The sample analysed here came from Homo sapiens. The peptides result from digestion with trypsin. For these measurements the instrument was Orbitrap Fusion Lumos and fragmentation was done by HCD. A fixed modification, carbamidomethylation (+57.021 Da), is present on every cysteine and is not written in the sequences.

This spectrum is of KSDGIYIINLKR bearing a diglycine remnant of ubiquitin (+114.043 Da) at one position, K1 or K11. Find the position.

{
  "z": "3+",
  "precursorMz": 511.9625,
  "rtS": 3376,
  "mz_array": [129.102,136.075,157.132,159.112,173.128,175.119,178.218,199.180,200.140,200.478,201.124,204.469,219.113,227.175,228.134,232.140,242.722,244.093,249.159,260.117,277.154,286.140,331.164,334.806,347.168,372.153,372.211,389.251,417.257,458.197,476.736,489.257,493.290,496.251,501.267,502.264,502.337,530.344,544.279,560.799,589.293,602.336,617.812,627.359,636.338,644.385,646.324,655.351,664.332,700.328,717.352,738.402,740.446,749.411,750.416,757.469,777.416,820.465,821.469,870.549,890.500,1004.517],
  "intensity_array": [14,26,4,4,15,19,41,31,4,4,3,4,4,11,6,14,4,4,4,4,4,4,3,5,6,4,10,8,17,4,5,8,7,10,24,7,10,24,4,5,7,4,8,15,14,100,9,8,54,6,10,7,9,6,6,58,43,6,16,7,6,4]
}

The observation of y4 at 644.385, b6 at 664.332 and y5 at 757.469 is consistent with K11 and inconsistent with K1. The peptide is KSDGIYIINLK(gg)R; the site is K11.

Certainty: almost certain
Peak assignments: {"imm(Y)": 136.075, "y1": 175.119, "int. II-CO": 199.180, "int. IN-CO": 200.140, "int. II": 227.175, "int. IN": 228.134, "int. IY-CO": 249.159, "int. IY": 277.154, "int. DGI": 286.140, "b3": 331.164, "y2": 417.257, "b5": 501.267, "y3": 530.344, "y4-NH3": 627.359, "a6": 636.338, "y4": 644.385, "b6-H2O": 646.324, "b6": 664.332, "y5-NH3": 740.446, "y5": 757.469, "b7": 777.416, "y6": 870.549, "b8": 890.500}